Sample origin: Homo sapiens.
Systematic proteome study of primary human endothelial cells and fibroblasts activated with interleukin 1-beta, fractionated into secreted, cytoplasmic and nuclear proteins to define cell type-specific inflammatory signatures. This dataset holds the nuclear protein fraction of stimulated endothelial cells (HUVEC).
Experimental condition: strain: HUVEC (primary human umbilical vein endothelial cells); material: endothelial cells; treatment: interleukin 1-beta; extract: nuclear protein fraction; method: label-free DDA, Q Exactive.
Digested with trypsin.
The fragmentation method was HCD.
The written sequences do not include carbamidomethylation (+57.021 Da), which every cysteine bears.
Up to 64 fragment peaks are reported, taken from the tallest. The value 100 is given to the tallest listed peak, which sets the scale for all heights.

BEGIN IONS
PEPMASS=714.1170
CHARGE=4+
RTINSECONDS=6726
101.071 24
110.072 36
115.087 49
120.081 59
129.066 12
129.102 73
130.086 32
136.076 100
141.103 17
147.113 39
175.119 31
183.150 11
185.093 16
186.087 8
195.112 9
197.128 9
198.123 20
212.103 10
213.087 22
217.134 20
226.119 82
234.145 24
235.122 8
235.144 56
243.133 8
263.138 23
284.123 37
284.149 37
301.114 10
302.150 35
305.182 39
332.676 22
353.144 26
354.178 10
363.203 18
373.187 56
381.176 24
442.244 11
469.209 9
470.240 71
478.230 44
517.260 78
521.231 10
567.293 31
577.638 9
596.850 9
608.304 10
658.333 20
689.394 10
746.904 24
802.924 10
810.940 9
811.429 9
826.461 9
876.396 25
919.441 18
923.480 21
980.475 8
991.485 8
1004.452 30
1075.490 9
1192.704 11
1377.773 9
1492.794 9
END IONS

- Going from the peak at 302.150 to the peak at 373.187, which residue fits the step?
  The two peaks differ by 71.037; this matches alanine (A), residue mass 71.037.

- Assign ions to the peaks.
  y_1 = 147.11; y_2 = 234.15; y_3 = 305.18; y_5 = 517.26; y_8 = 826.46; y_11 = 1192.70; y_11(2+) = 596.85; y_13 = 1377.77; y_13(2+) = 689.39; y_14 = 1492.79; y_14(2+) = 746.90; y_15(2+) = 810.94; b_3 = 302.15; b_4 = 373.19; b_5 = 470.24; b_6 = 567.29; y_1-H2O = 129.10; y_1-NH3 = 130.09; b_10-H2O = 919.44; a_2 = 217.13; a_5 = 442.24; GAP internal = 226.12; PAD internal = 284.12; QN[+0.9840]G internal = 301.11; PQQ internal = 354.18; APPP internal = 363.20; PPAD internal = 381.18; PPPAD internal = 478.23; Imm-Q = 101.07; Imm-F = 120.08

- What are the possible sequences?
  #1 PFGAPPPADSAPQQN[+0.9840]GQPLRPLVPDASK: 0.95

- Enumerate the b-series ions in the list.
  b3, b4, b5 and b6.